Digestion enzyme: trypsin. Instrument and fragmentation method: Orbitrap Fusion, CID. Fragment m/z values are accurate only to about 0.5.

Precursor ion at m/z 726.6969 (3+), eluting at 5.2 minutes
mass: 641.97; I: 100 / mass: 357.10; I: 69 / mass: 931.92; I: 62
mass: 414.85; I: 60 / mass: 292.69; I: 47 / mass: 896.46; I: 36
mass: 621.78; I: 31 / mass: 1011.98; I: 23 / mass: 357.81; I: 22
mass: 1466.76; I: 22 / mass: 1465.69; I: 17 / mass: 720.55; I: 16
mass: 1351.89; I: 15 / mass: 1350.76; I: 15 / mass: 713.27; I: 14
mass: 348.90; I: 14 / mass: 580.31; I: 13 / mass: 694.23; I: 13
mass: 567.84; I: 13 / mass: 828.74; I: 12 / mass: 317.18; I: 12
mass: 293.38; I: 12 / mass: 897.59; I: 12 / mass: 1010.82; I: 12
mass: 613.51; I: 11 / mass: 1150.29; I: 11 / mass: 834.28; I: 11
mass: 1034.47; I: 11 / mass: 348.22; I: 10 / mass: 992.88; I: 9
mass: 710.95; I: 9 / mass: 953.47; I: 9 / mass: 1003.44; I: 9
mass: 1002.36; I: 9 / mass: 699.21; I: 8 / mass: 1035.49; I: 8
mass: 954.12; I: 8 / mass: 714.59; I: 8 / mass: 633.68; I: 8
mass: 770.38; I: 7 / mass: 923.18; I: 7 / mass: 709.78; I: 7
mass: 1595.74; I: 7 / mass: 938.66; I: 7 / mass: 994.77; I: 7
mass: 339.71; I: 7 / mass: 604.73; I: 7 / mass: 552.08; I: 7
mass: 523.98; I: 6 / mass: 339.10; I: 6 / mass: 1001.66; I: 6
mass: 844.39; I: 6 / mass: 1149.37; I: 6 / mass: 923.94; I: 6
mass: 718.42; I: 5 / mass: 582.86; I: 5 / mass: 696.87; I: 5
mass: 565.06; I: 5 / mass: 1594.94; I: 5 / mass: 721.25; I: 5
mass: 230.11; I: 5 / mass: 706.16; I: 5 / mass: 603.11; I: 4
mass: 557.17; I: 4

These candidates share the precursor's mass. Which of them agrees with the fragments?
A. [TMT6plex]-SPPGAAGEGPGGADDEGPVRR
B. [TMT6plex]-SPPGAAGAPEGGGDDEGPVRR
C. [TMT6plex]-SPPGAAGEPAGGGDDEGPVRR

A, sequence [TMT6plex]-SPPGAAGEGPGGADDEGPVRR.

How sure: 0.99
Identified fragments: y(13)^2+ 641.97, y(6)^2+ 357.10, y(20)^2+ 931.92, y(7)^2+ 414.85, y(5)^2+ 292.69, b(8) 896.46, y(20)^3+ 621.78, b(15) 1465.69, b(14) isotope 1351.89, b(14) 1350.76, y(6) 713.27, b(1) 317.18, b(8) isotope 897.59, y(12)^2+ 613.51, y(18)^2+ 834.28, b(9) 953.47, b(20)^2+ 1002.36, y(16)^2+ 770.38, b(12)^2+ 582.86, y(11)^2+ 565.06, b(16) 1594.94, y(14)^2+ 706.16